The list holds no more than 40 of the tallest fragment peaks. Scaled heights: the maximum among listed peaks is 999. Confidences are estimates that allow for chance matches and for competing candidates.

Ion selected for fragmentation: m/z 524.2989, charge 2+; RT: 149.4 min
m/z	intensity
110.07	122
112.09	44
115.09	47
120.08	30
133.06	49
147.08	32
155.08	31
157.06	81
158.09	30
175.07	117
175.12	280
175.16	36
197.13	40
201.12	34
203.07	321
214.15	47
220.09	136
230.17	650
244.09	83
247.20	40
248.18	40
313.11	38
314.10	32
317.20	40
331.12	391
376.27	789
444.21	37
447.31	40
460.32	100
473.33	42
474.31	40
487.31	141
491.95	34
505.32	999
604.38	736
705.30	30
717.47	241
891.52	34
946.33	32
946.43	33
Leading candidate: SDQLVEK(tmt) (99%)
Precursor error: +2.1 ppm | Matched intensity: 75% | Bond coverage: 5 of 6 | Organism: Chlamydomonas reinhardtii | Residues the ladder does not order: S1-D2
Ion assignments: 376.27: y1; 505.32: y2; 604.38: y3; 717.47: y4; 203.07: b2; 331.12: b3; 444.21: b4; 487.31: y2-18; 313.11: b3-18; 314.10: b3-17; 175.07: a2; 244.09: internal DQ; 230.17: cleaved tag

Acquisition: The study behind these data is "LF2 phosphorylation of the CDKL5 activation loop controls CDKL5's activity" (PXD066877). In terms of species, the sample is from Chlamydomonas reinhardtii. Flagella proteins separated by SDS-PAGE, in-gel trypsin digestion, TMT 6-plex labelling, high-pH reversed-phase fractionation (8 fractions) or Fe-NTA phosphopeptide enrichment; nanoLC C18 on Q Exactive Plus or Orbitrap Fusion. Conditions of this sample: method: TMT 6-plex, Q Exactive Plus. Cleavage enzyme: trypsin. Fragmentation was carried out by HCD.